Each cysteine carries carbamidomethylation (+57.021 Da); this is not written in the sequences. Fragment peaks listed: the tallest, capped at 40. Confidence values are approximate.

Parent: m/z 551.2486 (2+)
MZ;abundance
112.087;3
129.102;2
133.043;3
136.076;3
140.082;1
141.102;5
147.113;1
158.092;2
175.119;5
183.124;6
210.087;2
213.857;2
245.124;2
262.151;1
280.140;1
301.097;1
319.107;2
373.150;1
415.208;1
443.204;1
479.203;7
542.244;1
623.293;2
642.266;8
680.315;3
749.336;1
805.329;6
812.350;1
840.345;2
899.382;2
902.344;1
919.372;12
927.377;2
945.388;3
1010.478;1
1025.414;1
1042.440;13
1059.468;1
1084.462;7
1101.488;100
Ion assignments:
m/z 175.119: y1 +R
m/z 262.151: y2 +S
m/z 479.203: y4 +GC
m/z 642.266: y5 +Y
m/z 805.329: y6 +Y
m/z 919.372: y7 +N
m/z 183.124: b1 +[+26.0157]-R
m/z 623.293: b4 +NYY
m/z 680.315: b5 +G
m/z 840.345: b6 +C
m/z 927.377: b7 +S
m/z 158.092: y1-NH3
m/z 245.124: y2-NH3
m/z 902.344: y7-NH3
m/z 280.140: b2-NH3
m/z 443.204: b3-NH3
m/z 812.350: a6
m/z 899.382: a7
m/z 542.244: precursor-H2O 2+
m/z 1101.488: precursor
m/z 112.087: Imm-R-NH3
m/z 133.043: Imm-C(cam)
m/z 136.076: Imm-Y
Best candidate: [+26.0157]-RNYYGCSR (0.85)
PTMs: an acetaldehyde adduct on the N-terminus; Cleavages seen: 7 of 7; Order taken from the database: none

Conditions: Source species: Nicotiana benthamiana. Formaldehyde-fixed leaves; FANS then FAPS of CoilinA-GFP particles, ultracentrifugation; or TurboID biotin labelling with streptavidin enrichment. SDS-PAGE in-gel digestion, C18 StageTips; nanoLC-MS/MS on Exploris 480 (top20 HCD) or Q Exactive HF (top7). Sample conditions: material: leaf; extract: streptavidin-enriched biotinylated proteins; treatment: biotin labelling; method: Q Exactive HF, top7; pooled peak list. The proteins had been digested by trypsin. Multiply charged fragments may be listed at their singly charged m/z, since the data were charge-deconvoluted.